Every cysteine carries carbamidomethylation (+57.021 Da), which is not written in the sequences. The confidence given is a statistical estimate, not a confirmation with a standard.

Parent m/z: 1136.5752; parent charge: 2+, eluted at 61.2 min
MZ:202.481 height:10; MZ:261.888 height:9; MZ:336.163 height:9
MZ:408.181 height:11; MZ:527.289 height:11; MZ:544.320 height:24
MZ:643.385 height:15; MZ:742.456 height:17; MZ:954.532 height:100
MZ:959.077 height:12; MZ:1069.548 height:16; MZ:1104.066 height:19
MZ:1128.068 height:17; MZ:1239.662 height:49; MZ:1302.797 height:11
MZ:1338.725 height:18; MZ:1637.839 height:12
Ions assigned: y5-NH3 (527.289), y5 (544.320), y6 (643.385), y7 (742.456), y9 (954.532), y10 (1069.548), prec-NH3^2 (1128.068), y12 (1239.662), y13 (1338.725), y17 (1637.839)
Best hit: LGGEMFGGGQVGLDPDVVAQVAR - fairly high
Modifications: none
Theoretical neutral mass: 2271.1318 Da
Explained intensity: 77%
Bond coverage: 8 of 22
Protein: Uridylate kinase (pyrH, A0QVD9)
Species: Mycolicibacterium smegmatis
Neutral mass: 2271.136 Da
Order not shown by the fragments: L1-F6, G7-Q10, G12-L13, P15-D16, A19-R23

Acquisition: Sampled organism(s): Mycolicibacterium smegmatis. Sample details: material: cells; genotype: ApeB-FLAG; treatment: anhydrotetracycline induction; dose: 10 ng/mL anhydrotetracycline; time: stationary phase (24 h); medium: Middlebrook 7H9 with 0.2% glycerol and 0.05% Tween 80; extract: anti-FLAG immunoprecipitation eluate. Protein digestion was performed with trypsin. The measurements used Orbitrap Fusion Lumos as the mass spectrometer and HCD for fragmentation.